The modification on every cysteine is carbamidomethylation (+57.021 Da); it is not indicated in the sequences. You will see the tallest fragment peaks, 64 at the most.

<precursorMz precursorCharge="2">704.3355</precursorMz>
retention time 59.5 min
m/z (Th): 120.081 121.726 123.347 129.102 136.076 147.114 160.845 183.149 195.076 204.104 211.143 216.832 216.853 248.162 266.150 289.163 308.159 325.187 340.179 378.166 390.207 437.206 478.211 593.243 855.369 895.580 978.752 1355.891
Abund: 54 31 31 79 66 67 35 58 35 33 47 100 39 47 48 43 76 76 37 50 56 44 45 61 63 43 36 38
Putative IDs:
- NPLEVYVDDDTK	99%
Modifications: none; Chemical formula: C61H94N14O24; Calculated monoisotopic mass: 1406.6565 Da; Mass error: -0.1 ppm; Share of listed intensity explained: 57%; Backbone bonds with an ion: 6 of 11; Source protein: ATP-dependent RNA helicase sub2 (sub2, Q4WCW2); Taxon: Aspergillus fumigatus; Residues whose order the peaks leave open: N1-L3, E4-V5, Y6-V7
Peak identities: [(129.102, "y1-H2O"), (308.159, "b3-NH3"), (325.187, "b3"), (147.114, "y1"), (136.076, "immonium Y"), (855.369, "y7"), (593.243, "y5"), (183.149, "int. PL-CO"), (378.166, "int. YVD"), (248.162, "y2"), (211.143, "int. PL"), (478.211, "y4"), (437.206, "b4-NH3"), (195.076, "b2-NH3")]

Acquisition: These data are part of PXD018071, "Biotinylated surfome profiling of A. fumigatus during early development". The specimen is from Aspergillus fumigatus CEA10. Sample details: strain: CEA10; extract: SDS buffer extract. The proteins underwent trypsin digestion. Instrument used: Q Exactive HF.